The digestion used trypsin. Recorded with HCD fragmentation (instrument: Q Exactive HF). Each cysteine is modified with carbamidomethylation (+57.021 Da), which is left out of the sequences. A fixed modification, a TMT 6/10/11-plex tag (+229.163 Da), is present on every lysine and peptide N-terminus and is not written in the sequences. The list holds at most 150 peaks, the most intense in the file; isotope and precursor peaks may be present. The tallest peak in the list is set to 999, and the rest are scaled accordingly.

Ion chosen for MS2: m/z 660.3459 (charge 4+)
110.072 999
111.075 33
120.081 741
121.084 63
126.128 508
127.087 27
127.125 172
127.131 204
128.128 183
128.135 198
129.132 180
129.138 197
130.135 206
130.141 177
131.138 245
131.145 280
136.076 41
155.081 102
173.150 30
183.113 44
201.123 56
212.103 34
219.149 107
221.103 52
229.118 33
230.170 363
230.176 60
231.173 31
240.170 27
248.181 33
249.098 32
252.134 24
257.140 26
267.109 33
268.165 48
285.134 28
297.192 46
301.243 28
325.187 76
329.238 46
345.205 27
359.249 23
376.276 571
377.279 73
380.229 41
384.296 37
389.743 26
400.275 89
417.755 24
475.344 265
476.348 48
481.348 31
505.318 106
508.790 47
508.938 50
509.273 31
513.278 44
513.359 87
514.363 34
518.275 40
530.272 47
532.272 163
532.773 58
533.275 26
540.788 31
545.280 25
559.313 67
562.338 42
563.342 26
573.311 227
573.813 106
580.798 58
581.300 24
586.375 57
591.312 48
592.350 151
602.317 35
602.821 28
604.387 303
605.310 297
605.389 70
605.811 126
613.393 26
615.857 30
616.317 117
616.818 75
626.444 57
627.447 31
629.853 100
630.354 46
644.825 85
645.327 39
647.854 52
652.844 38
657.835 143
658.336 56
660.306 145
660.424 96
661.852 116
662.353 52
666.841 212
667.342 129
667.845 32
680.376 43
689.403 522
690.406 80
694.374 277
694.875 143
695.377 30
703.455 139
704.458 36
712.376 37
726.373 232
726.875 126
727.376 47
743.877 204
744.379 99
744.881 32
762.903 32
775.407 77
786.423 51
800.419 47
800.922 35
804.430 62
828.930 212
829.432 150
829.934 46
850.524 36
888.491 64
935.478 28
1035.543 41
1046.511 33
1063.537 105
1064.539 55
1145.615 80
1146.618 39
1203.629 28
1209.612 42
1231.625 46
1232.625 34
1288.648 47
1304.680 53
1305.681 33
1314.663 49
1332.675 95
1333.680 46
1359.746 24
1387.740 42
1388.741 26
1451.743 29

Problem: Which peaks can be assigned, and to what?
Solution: y1 at 376.276 | y2 at 505.318 | y3 at 592.350 | y4 at 689.403 | y4++ at 345.205 | y5 at 804.430 | b1 at 329.238 | b7++ at 540.788 | b8 at 1209.612 | b8++ at 605.310 | b10 at 1451.743 | b10++ at 726.373 | b11+++ at 530.272 | y1-NH3 at 359.249 | y5-H2O at 786.423 | b7-NH3 at 1063.537 | b7-NH3++ at 532.272 | b8-CH4SO at 1145.615 | b9-H2O at 1304.680 | b9-H2O++ at 652.844 | b10-CH4SO at 1387.740 | a1 at 301.243 | int EH-H2O at 249.098 | int HF-CO at 257.140 | int EH at 267.109 | int HF at 285.134 | Imm-H at 110.072 | Imm-F at 120.081 | intact tag at 230.170 | reporter at 126.128 | reporter at 127.125 | reporter at 127.131 | reporter at 128.128 | reporter at 128.135 | reporter at 129.132 | reporter at 129.138 | reporter at 130.135 | reporter at 130.141 | reporter at 131.138 | reporter at 131.145 | Imm-H iso1 at 111.075 | Imm-F iso1 at 121.084 | intact tag iso1 at 231.173 | y1 iso1 at 377.279 | b7-NH3++ iso1 at 532.773 | b7-NH3++ iso2 at 533.275 | b8++ iso1 at 605.811 | y4 iso1 at 690.406 | b10++ iso1 at 726.875 | b10++ iso2 at 727.376 | b7-NH3 iso1 at 1064.539 | b8-CH4SO iso1 at 1146.618 | b9-H2O iso1 at 1305.681 | b10-CH4SO iso1 at 1388.741

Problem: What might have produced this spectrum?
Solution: VREFTM(ox)AEIEHFVDPSEK
Match probability: 0.99
Not ruled out: none

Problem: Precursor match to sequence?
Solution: Using the theoretical m/z of 660.3451, one obtains an error of +1.2 ppm.

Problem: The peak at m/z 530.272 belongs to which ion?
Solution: That peak, m/z 530.272, is b11+++: the first 11 residues (VREFTMAEIEH), charge 3+.

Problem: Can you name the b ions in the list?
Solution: b1, b7, b8, b10 and b11.

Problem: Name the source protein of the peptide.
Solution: Glycine--tRNA ligase (GARS1, P41250), residues 343 to 360.